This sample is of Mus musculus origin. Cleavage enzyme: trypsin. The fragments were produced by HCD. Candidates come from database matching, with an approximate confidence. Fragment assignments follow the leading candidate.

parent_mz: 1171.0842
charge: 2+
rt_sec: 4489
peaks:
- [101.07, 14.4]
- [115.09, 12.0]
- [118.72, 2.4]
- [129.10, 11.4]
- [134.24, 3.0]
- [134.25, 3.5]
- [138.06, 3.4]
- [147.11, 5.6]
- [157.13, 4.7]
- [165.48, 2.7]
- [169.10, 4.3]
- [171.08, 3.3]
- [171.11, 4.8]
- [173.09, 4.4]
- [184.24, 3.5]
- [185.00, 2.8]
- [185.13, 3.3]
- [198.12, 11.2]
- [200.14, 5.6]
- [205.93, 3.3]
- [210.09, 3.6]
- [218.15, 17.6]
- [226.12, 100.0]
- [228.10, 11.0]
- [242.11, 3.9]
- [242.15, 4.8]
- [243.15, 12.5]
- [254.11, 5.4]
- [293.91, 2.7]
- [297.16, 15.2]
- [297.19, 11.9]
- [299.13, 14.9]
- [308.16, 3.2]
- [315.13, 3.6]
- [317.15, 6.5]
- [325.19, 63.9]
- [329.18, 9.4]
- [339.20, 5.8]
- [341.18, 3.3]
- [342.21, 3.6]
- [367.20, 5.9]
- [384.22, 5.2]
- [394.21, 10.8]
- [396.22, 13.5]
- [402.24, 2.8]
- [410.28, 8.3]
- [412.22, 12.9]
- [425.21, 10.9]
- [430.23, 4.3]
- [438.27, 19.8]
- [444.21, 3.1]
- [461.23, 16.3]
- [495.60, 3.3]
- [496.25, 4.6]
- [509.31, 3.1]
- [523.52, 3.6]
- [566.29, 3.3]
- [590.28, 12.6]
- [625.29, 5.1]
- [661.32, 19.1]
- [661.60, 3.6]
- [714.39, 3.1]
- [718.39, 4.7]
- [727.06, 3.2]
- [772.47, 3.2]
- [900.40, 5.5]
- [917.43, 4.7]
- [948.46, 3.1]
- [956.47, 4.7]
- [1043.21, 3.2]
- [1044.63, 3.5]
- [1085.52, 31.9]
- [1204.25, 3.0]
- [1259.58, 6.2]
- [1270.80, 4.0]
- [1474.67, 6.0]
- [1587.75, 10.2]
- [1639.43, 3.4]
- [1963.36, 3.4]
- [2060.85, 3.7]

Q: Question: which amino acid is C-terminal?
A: Lysine, written K.

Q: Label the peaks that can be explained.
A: y1 147.11, y2 218.15, y4 461.23, y5 590.28, y6 661.32, y8 917.43, y10 1085.52, y12 1259.58, y14 1474.67, y15 1587.75, y18++ 956.47, b2 171.11, b5 430.23, y1-H2O 129.10, y2-H2O 200.14, y3-H2O 329.18, y4-NH3 444.21, y8-NH3 900.40, b4-H2O 341.18, b5-H2O 412.22, a5 402.24, int(APQ) 297.16, int(AEN) 315.13, int(GSTA) 317.15, int(PQV) 325.19, int(APQV) 396.22, int(PAQQ) 425.21, int(PQVL) 438.27, int(PAQQA) 496.25, int(PAQQAE) 625.29, imm Q 101.07

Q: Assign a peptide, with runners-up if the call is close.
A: LGSTAPQVLNTSSPAQQAENEAK
Probability: 99%

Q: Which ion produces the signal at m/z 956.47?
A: m/z 956.47 is y18++: the last 18 residues (PQVLNTSSPAQQAENEAK), charge 2+.

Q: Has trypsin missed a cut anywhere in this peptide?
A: Count: 0.

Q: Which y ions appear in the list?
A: y1, y2, y4, y5, y6, y8, y10, y12, y14, y15 and y18.

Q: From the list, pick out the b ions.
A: b2 and b5.